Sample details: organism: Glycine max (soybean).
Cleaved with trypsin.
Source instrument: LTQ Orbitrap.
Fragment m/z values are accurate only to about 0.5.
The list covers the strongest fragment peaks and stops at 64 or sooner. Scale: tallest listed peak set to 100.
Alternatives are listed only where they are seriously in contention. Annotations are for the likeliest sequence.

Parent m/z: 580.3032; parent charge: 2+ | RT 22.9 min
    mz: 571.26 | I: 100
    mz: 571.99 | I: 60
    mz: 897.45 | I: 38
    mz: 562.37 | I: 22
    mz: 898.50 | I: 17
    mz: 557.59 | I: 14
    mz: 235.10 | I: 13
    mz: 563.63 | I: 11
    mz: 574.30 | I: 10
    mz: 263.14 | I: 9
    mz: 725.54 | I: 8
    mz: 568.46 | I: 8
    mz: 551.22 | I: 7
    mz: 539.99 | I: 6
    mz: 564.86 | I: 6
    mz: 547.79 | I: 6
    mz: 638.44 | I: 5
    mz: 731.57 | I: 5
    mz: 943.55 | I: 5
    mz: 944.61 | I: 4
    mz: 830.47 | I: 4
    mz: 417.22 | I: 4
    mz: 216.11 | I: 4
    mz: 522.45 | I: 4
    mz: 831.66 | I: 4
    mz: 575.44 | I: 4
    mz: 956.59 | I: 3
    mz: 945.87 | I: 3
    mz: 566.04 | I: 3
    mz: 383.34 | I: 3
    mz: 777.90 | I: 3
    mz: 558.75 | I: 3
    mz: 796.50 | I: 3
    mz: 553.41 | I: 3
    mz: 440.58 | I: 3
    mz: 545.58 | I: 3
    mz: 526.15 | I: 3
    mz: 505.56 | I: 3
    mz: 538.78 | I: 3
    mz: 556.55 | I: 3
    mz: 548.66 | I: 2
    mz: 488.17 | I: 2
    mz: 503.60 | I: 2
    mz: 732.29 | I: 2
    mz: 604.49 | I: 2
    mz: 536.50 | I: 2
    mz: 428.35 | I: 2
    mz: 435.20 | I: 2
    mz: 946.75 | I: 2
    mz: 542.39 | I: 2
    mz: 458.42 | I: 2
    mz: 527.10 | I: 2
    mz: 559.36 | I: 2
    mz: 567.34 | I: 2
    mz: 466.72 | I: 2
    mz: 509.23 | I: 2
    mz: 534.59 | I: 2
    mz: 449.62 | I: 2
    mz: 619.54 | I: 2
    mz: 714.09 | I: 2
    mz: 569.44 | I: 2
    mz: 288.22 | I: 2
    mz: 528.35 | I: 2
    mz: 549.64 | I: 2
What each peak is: y6 at 638.44, y7 at 725.54, y8 at 796.50, y9 at 897.45, b2 at 263.14, b4 at 435.20, b5 at 522.45, b9 at 956.59, b4-H2O at 417.22, a2 at 235.10, precursor-H2O++ at 571.26, y9 isotope at 898.50
Interpretation: YVTASSAYLGK
Posterior probability: 99%
Calculated mass: 1158.5921 Da; Share of listed intensity explained: 44%; Bonds covered: 5 of 10; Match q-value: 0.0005; Neutral mass: 1158.592 Da; Stretches of unproven order: Y1-V2, S6-L9, G10-K11